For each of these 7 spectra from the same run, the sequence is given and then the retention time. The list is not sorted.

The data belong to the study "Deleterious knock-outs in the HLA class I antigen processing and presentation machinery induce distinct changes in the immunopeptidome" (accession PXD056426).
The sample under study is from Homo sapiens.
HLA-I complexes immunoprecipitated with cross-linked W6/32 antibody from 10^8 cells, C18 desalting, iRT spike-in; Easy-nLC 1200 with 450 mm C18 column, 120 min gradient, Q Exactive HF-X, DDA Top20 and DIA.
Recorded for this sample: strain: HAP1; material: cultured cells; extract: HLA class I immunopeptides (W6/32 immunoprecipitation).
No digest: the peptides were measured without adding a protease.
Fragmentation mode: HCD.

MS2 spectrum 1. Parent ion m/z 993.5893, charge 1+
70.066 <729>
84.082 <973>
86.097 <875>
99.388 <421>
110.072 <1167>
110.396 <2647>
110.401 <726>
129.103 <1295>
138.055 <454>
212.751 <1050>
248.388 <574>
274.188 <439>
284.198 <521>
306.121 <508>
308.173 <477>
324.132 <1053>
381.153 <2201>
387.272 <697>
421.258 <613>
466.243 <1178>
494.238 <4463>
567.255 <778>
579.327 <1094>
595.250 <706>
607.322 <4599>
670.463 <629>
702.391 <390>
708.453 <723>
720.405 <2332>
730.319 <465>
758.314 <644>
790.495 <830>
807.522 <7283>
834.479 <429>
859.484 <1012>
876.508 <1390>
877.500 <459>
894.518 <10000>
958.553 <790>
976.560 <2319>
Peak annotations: {"y2": 274.19, "y3": 387.27, "y6": 670.46, "y7": 807.52, "b3": 324.13, "b4": 381.15, "b5": 494.24, "b6": 607.32, "b7": 720.41, "b8": 876.51, "y7-NH3": 790.50, "b7-H2O": 702.39, "b8-NH3": 859.48, "a5": 466.24, "a6": 579.33, "prec-NH3": 976.56, "int. GLI": 284.20, "int. HGL": 308.17, "int. HGLI": 421.26, "L/I immonium": 86.10, "H immonium": 110.07}
Likeliest peptide: GEHGLIIRV
Match confidence: 99%
tR = 59.7 min

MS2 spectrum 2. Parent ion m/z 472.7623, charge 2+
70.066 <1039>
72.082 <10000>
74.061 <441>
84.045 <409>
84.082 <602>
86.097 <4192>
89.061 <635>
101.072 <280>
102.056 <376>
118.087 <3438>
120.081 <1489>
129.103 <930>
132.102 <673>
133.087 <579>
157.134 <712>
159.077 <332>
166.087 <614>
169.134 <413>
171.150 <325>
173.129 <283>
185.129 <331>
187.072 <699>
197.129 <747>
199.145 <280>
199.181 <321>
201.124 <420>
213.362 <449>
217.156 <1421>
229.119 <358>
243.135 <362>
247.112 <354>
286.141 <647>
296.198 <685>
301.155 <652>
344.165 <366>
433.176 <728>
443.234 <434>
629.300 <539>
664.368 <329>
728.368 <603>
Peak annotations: {"y1": 118.09, "y2": 217.16, "b2": 187.07, "b3": 286.14, "b4": 433.18, "b6": 629.30, "b7": 728.37, "y2-H2O": 199.15, "b7-CH4SO": 664.37, "a2": 159.08, "int. PV-CO": 169.13, "int. PV": 197.13, "int. EV-CO": 201.12, "int. EV": 229.12, "int. VM(+15.99)": 247.11, "int. PVV": 296.20, "int. VM(+15.99)P": 344.17, "int. VM(+15.99)PV": 443.23, "P immonium": 70.07, "V immonium": 72.08, "E-H2O immonium": 84.05, "E immonium": 102.06}
Likeliest peptide: GEVM(+15.99)PVVVV
Match confidence: 99%
tR = 85.0 min

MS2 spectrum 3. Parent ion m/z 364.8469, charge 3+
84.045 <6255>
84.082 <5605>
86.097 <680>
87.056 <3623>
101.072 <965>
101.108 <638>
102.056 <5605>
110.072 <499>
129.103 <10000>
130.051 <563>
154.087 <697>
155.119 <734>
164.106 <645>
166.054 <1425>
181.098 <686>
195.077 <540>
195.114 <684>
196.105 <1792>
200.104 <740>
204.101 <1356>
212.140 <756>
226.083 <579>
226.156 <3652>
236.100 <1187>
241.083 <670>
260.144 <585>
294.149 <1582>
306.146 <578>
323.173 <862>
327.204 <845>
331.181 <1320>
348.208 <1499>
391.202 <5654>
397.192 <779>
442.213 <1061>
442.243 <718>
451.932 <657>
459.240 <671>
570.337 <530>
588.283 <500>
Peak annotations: {"y1": 166.05, "y2": 294.15, "y3": 391.20, "y3 2+": 196.11, "b2": 260.14, "b3": 331.18, "b4": 459.24, "b5": 588.28, "y3-CH4SO": 327.20, "y3-CH4SO 2+": 164.11, "b4-NH3": 442.21, "a1": 101.11, "E-H2O immonium": 84.05, "K-NH3 immonium": 84.08, "N immonium": 87.06, "Q immonium": 101.07, "E immonium": 102.06}
Likeliest peptide: KMAQENPKM(+15.99)
Match confidence: 99%
tR = 11.5 min

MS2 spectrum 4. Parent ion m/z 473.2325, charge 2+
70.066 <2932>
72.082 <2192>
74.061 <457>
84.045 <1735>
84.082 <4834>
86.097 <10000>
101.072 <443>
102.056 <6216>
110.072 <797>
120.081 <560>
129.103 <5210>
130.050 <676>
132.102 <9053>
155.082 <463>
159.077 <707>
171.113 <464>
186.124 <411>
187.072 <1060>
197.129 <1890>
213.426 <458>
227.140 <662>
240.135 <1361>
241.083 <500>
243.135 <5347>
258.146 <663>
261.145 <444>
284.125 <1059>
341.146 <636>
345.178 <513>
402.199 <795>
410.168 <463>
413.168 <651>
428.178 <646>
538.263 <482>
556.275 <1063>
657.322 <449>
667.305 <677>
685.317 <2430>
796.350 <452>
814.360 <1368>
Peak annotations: {"y1": 132.10, "y2": 261.15, "b2": 258.15, "b3": 345.18, "b4": 402.20, "b6": 556.28, "b7": 685.32, "b8": 814.36, "y2-H2O": 243.14, "b2-H2O": 240.14, "b6-H2O": 538.26, "b7-H2O": 667.31, "b8-H2O": 796.35, "a7": 657.32, "int. GP": 155.08, "int. GE-CO": 159.08, "int. GE": 187.07, "int. PGE": 284.13, "int. GPGE": 341.15, "int. PGEE": 413.17, "P immonium": 70.07, "E-H2O immonium": 84.05, "K-NH3 immonium": 84.08, "L/I immonium": 86.10, "E immonium": 102.06}
Likeliest peptide: KESGPGEEL
Match confidence: 99%
tR = 32.1 min

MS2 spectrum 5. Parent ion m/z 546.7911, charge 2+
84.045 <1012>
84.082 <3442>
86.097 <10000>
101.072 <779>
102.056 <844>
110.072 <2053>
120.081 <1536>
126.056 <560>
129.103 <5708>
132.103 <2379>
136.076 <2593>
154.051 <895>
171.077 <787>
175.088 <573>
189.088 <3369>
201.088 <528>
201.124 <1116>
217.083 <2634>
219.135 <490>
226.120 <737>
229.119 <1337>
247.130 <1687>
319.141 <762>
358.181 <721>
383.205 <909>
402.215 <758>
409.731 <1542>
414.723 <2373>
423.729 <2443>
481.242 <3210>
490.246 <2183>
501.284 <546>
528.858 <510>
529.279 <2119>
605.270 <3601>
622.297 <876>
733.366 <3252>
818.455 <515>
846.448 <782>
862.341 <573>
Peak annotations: {"y1": 132.10, "y2": 247.13, "b4": 490.25, "b5": 605.27, "b6": 733.37, "b7": 846.45, "b7 2+": 423.73, "b8 2+": 481.24, "y2-H2O": 229.12, "b6-H2O 2+": 358.18, "b7-H2O 2+": 414.72, "a7": 818.46, "E-H2O immonium": 84.05, "K-NH3 immonium": 84.08, "L/I immonium": 86.10, "E immonium": 102.06, "F immonium": 120.08}
Likeliest peptide: REGFDKIDL
Match confidence: 99%
tR = 60.7 min

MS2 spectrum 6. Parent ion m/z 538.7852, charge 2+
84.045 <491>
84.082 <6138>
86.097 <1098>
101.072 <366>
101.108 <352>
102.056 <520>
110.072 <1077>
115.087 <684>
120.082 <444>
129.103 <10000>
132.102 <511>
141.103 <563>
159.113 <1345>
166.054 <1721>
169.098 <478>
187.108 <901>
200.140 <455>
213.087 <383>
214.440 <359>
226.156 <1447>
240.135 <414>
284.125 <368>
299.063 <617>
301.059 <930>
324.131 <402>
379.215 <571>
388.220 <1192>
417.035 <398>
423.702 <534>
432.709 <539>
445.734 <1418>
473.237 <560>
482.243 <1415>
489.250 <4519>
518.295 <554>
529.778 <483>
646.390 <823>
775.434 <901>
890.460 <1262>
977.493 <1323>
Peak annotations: {"y1": 132.10, "y4": 518.30, "y5": 646.39, "y6": 775.43, "y6 2+": 388.22, "y7": 890.46, "y7 2+": 445.73, "y8": 977.49, "y8 2+": 489.25, "b2": 187.11, "b8 2+": 473.24, "y6-H2O 2+": 379.22, "b2-H2O": 169.10, "b3-H2O": 284.13, "a2": 159.11, "prec-H2O 2+": 529.78, "E-H2O immonium": 84.05, "K-NH3 immonium": 84.08, "L/I immonium": 86.10, "K immonium": 101.11, "E immonium": 102.06}
Likeliest peptide: VSDEKRTEL
Match confidence: 99%
tR = 21.2 min

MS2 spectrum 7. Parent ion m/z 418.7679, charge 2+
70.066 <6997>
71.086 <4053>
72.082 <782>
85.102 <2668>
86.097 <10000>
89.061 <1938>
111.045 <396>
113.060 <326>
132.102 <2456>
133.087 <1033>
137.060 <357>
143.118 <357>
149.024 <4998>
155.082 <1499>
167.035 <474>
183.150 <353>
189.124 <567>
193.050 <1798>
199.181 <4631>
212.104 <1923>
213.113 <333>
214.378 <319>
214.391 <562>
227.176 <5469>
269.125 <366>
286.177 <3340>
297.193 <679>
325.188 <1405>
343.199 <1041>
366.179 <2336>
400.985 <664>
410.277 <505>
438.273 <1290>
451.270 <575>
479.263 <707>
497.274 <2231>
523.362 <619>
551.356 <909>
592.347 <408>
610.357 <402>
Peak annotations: {"y1": 132.10, "y2": 189.12, "y3": 286.18, "y4": 343.20, "y6": 497.27, "y7": 610.36, "b2": 227.18, "b6": 551.36, "y4-H2O": 325.19, "a2": 199.18, "a6": 523.36, "int. PG": 155.08, "int. PGG": 212.10, "int. GGPG": 269.13, "int. PGGPG": 366.18, "P immonium": 70.07, "L/I immonium": 86.10}
Likeliest peptide: ILLPGGPGL
Match confidence: 99%
tR = 103.8 min